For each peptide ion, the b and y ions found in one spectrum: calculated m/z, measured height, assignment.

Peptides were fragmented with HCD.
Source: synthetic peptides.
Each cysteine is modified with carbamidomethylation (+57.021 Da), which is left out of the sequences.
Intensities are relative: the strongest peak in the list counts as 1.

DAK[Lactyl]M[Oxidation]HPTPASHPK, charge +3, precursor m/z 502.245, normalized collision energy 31
147.113 | 0.17 (y1); 187.071 | 0.51 (b2); 234.632 | 0.04 (y4 2+); 244.166 | 0.71 (y2); 270.150 | 0.03 (y5 2+); 318.677 | 0.33 (y6 2+); 336.145 | 0.05 (b5 2+); 369.201 | 0.04 (y7 2+); 387.187 | 0.32 (b3); 417.727 | 0.13 (y8 2+);
468.257 | 0.08 (y4); 486.257 | 0.22 (y9 2+); 519.240 | 0.02 (b9 2+); 539.294 | 0.16 (y5); 559.774 | 0.54 (y10 2+); 562.756 | 0.01 (b10 2+); 631.285 | 0.05 (b11 2+); 636.346 | 1.00 (y6); 659.832 | 0.39 (y11 2+); 671.282 | 0.18 (b5);
695.351 | 0.07 (y12 2+); 737.394 | 0.06 (y7); 834.447 | 0.45 (y8); 971.506 | 0.07 (y9); 1037.472 | 0.01 (b9); 1124.504 | 0.05 (b10)

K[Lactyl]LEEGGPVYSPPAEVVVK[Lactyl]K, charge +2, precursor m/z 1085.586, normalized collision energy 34
147.113 | 0.20 (y1); 314.207 | 0.43 (b2); 347.229 | 0.48 (y2); 443.250 | 0.45 (b3); 446.297 | 0.26 (y3); 523.264 | 0.07 (b9 2+); 545.366 | 0.22 (y4); 572.293 | 0.09 (b4); 644.434 | 0.16 (y5); 686.336 | 0.08 (b6);
773.477 | 0.05 (y6); 941.567 | 0.11 (y8); 1038.619 | 1.00 (y9); 1125.651 | 0.20 (y10); 1288.715 | 0.15 (y11); 1484.836 | 0.09 (y13)

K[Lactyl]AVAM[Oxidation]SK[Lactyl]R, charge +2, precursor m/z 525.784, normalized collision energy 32
175.119 | 0.14 (y1); 272.160 | 0.88 (b2); 305.155 | 0.02 (y4 2+); 340.673 | 0.01 (y5 2+); 371.229 | 0.70 (b3); 375.235 | 0.04 (y2); 390.208 | 0.07 (y6 2+); 425.726 | 0.01 (y7 2+); 442.266 | 0.07 (b4); 462.267 | 0.31 (y3);
589.301 | 0.05 (b5); 609.302 | 0.30 (y4); 676.333 | 0.01 (b6); 680.340 | 0.82 (y5); 779.408 | 1.00 (y6); 850.445 | 0.40 (y7); 876.450 | 0.01 (b7)

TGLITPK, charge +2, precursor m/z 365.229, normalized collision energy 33
147.113 | 1.00 (y1); 159.076 | 0.13 (b2); 244.166 | 0.59 (y2); 272.160 | 0.27 (b3); 345.213 | 0.08 (y3); 385.245 | 0.28 (b4); 628.403 | 0.06 (y6)

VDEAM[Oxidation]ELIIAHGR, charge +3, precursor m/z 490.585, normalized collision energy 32
175.119 | 1.00 (y1); 185.103 | 0.07 (y3 2+); 215.103 | 0.46 (b2); 220.622 | 0.12 (y4 2+); 232.140 | 0.19 (y2); 333.706 | 0.12 (y6 2+); 344.145 | 0.05 (b3); 369.199 | 0.36 (y3); 415.182 | 0.01 (b4); 440.236 | 0.44 (y4);
454.769 | 0.05 (y8 2+); 528.287 | 0.11 (y9 2+); 553.320 | 0.61 (y5); 563.805 | 0.06 (y10 2+); 628.327 | 0.10 (y11 2+); 666.405 | 0.45 (y6); 685.840 | 0.20 (y12 2+); 691.260 | 0.04 (b6); 779.489 | 0.18 (y7); 804.344 | 0.01 (b7);
908.531 | 0.10 (y8); 917.428 | 0.02 (b8); 1055.567 | 0.06 (y9)

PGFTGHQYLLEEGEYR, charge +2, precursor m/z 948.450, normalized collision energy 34
155.081 | 0.25 (b2); 175.119 | 1.00 (y1); 338.182 | 0.34 (y2); 524.246 | 0.35 (y4); 597.278 | 0.22 (b6); 653.289 | 0.14 (y5); 725.337 | 0.19 (b7); 782.332 | 0.24 (y6); 895.416 | 0.37 (y7); 899.923 | 0.12 (y15 2+);
1008.500 | 0.32 (y8); 1171.563 | 0.51 (y9); 1299.622 | 0.50 (y10); 1436.680 | 0.19 (y11); 1493.702 | 0.27 (y12)

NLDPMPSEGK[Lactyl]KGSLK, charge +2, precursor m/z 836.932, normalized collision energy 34
147.113 | 0.02 (y1); 228.134 | 1.00 (b2); 260.197 | 0.01 (y2); 343.161 | 0.01 (b3); 347.229 | 0.01 (y3); 404.250 | 0.01 (y4); 440.214 | 0.01 (b4); 503.282 | 0.01 (y9 2+); 571.254 | 0.01 (b5); 571.263 | 0.01 (b10 2+);
1233.651 | 0.01 (y11)

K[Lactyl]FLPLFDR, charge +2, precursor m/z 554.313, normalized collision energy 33
175.119 | 0.15 (y1); 290.146 | 0.02 (y2); 324.179 | 0.06 (y5 2+); 348.192 | 0.29 (b2); 380.721 | 0.01 (y6 2+); 437.214 | 0.06 (y3); 461.276 | 0.20 (b3); 550.298 | 0.05 (y4); 558.329 | 0.01 (b4); 647.351 | 1.00 (y5);
671.413 | 0.01 (b5); 760.435 | 0.48 (y6); 907.504 | 0.21 (y7)

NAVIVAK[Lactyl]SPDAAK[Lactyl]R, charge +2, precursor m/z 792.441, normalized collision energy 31
175.119 | 0.41 (y1); 186.087 | 0.33 (b2); 285.156 | 1.00 (b3); 375.235 | 0.05 (y2); 398.240 | 0.32 (b4); 428.250 | 0.02 (b8 2+); 446.272 | 0.07 (y3); 497.308 | 0.09 (b5); 517.309 | 0.10 (y4); 544.291 | 0.02 (y9 2+);
568.345 | 0.02 (b6); 632.336 | 0.02 (y5); 650.367 | 0.02 (y11 2+); 705.385 | 0.04 (b13 2+); 729.389 | 0.69 (y6); 768.461 | 0.01 (b7); 816.421 | 0.60 (y7); 855.493 | 0.01 (b8); 1016.537 | 0.30 (y8); 1087.574 | 0.52 (y9);
1186.643 | 0.33 (y10); 1299.727 | 0.23 (y11); 1398.795 | 0.04 (y12)

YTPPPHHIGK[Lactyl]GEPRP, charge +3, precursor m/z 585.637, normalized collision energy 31
116.071 | 0.02 (y1); 265.118 | 0.18 (b2); 272.172 | 0.13 (y2); 347.171 | 0.01 (b6 2+); 369.224 | 0.75 (y3); 459.224 | 0.02 (b4); 463.259 | 0.19 (y8 2+); 498.267 | 0.36 (y4); 531.788 | 0.19 (y9 2+); 555.289 | 0.16 (y5);
600.318 | 0.17 (y10 2+); 600.812 | 0.12 (b10 2+); 648.844 | 0.70 (y11 2+); 697.370 | 1.00 (y12 2+); 742.370 | 0.11 (b13 2+); 745.897 | 0.69 (y13 2+); 812.426 | 0.36 (y7); 925.510 | 0.16 (y8); 1062.569 | 0.32 (y9); 1296.681 | 0.15 (y11);
1393.734 | 0.06 (y12)

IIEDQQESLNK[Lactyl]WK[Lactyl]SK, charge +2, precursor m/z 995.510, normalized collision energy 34
147.113 | 0.18 (y1); 227.175 | 0.72 (b2); 234.145 | 0.57 (y2); 356.218 | 0.12 (b3); 434.261 | 1.00 (y3); 471.245 | 0.14 (b4); 599.304 | 0.08 (b5); 620.340 | 0.91 (y4); 727.362 | 0.06 (b6); 820.456 | 0.39 (y5);
856.405 | 0.03 (b7); 934.499 | 0.62 (y6); 943.437 | 0.05 (b8); 1047.583 | 0.34 (y7); 1134.615 | 0.68 (y8); 1263.658 | 0.45 (y9); 1370.680 | 0.03 (b11); 1391.717 | 0.16 (y10); 1519.775 | 0.08 (y11); 1634.802 | 0.08 (y12);
1763.845 | 0.10 (y13)

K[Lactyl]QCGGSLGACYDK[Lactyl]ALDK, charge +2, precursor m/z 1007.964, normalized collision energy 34
147.113 | 0.53 (y1); 329.182 | 1.00 (b2); 446.261 | 0.54 (y4); 646.377 | 0.59 (y5); 761.404 | 0.38 (y6)

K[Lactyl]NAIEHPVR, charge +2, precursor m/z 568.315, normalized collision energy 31
175.119 | 1.00 (y1); 250.147 | 0.02 (b4 2+); 315.166 | 0.36 (b2); 319.174 | 0.07 (y5 2+); 371.240 | 0.30 (y3); 386.203 | 0.51 (b3); 431.725 | 0.05 (b7 2+); 468.257 | 0.09 (y8 2+); 499.287 | 0.06 (b4); 508.299 | 0.33 (y4);
628.330 | 0.05 (b5); 637.342 | 0.62 (y5); 750.426 | 0.25 (y6); 765.389 | 0.08 (b6); 821.463 | 0.54 (y7); 935.506 | 0.41 (y8); 961.510 | 0.20 (b8)

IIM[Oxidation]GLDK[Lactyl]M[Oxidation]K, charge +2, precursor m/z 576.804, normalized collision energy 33
147.113 | 1.00 (y1); 227.175 | 0.96 (b2); 294.148 | 0.40 (y2); 374.211 | 0.35 (b3); 494.264 | 0.26 (y3); 609.291 | 0.42 (y4); 779.397 | 0.88 (y6); 926.432 | 0.45 (y7)